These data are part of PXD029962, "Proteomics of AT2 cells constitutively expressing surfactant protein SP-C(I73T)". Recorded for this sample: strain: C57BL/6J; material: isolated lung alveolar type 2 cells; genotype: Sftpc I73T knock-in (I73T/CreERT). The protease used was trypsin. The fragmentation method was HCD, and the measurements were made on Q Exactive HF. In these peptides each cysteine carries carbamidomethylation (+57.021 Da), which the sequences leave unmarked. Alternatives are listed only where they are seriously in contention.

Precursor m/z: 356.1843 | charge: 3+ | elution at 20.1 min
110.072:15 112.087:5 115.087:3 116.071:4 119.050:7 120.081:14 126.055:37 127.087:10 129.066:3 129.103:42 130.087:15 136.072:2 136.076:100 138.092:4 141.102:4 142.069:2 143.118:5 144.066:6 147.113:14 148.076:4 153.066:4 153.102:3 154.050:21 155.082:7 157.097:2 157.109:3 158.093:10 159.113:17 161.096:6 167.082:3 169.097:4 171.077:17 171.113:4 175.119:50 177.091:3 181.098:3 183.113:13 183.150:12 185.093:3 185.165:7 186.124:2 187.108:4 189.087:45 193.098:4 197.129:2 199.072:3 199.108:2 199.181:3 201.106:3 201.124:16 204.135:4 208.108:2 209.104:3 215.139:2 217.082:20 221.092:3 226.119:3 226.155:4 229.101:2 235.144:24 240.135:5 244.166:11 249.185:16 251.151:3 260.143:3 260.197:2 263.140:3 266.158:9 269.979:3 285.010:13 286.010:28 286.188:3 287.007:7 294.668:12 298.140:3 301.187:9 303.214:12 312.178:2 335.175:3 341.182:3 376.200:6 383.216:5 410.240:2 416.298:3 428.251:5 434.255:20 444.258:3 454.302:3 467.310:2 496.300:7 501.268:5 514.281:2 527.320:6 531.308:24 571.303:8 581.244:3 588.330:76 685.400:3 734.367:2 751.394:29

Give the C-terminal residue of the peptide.
That is arginine (R).

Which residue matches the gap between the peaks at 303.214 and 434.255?
The distance between the peaks is 131.041, which fits the residue mass of methionine (M), 131.040.

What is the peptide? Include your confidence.
#1 SEVYGPMKR - firm, 99%

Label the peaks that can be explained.
112.087: R-NH3 immonium, 127.087: int. GP-CO, 136.076: Y immonium, 155.082: int. GP, 157.109: y1-H2O, 158.093: y1-NH3, 175.119: y1, 189.087: a2, 193.098: int. YG-CO, 199.072: b2-H2O, 201.106: int. PM-CO, 217.082: b2, 221.092: int. YG, 229.101: int. PM, 235.144: int. VY-CO, 260.143: int. MK, 263.140: int. VY, 266.158: y4++, 286.188: y2-NH3, 294.668: y5++, 298.140: b3-H2O, 303.214: y2, 376.200: y6++, 434.255: y3, 514.281: y4-NH3, 531.308: y4, 571.303: y5-NH3, 588.330: y5, 734.367: y6-NH3, 751.394: y6

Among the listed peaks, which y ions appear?
y1, y2, y3, y4, y5 and y6.

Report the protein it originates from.
Aminopeptidase N (Anpep, P97449), residues 711 to 719.